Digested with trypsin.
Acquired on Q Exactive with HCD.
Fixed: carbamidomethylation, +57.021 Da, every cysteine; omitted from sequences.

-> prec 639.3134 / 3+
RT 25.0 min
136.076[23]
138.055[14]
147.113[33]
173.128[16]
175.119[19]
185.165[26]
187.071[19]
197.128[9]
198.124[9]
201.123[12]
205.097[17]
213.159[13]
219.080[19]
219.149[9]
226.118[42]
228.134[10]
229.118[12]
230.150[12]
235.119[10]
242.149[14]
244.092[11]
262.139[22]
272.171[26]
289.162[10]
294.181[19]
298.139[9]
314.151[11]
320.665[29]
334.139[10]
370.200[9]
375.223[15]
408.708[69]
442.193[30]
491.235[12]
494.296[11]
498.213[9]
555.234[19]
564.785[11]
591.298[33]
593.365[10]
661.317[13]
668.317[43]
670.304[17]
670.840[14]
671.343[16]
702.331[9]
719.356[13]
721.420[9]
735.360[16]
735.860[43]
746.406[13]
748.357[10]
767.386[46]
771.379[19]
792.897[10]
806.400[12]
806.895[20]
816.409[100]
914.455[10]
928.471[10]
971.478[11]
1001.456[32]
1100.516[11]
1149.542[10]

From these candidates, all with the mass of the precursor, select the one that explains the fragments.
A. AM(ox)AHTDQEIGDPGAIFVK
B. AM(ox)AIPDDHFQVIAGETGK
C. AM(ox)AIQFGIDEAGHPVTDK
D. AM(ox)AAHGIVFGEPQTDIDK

D

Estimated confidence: very strong, 99%
Marked peaks:
* 147.113 = y1
* 219.080 = b2
* 226.118 = b3-CH4SO
* 262.139 = y2
* 334.139 = int. FGE
* 375.223 = y3
* 408.708 = y7^2
* 442.193 = int. PQTD
* 491.235 = b6-CH4SO
* 498.213 = b5
* 555.234 = b6
* 591.298 = y5
* 668.317 = b7
* 670.304 = int. PQTDID
* 702.331 = y6-NH3
* 719.356 = y6
* 767.386 = b8
* 816.409 = y7
* 914.455 = b9
* 971.478 = b10
* 1100.516 = b11
* 1149.542 = y10